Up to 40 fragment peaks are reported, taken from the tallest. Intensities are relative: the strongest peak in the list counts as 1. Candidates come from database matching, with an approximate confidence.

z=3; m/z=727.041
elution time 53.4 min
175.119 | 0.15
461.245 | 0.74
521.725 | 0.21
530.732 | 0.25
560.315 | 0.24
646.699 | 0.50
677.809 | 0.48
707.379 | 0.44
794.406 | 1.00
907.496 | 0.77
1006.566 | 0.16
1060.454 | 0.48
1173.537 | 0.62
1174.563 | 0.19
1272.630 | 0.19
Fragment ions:
175.119  y1 +R
461.245  y4 +GQT
560.315  y5 +V
707.379  y6 +F
794.406  y7 +S
907.496  y8 +L
1006.566  y9 +V
1060.454  b10
530.732  b10^2
1173.537  b11 +L
521.725  b10-H2O^2
Candidates:
- VAADRDTDDTLVLSFVGQTR: 0.90
PTMs: none
Elemental formula: C92H151N27O34
Matched intensity: 79%
Bonds covered: 8 of 19
From protein: DNA damage-binding protein 1 (ddb1, Q6P6Z0)
Order not shown by the fragments: V1-T10, G17-T19

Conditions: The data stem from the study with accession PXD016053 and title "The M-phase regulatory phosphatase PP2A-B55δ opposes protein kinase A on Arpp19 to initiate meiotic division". The sample derives from Xenopus laevis. The proteins underwent trypsin digestion. Mass spectrometer: Q Exactive Plus.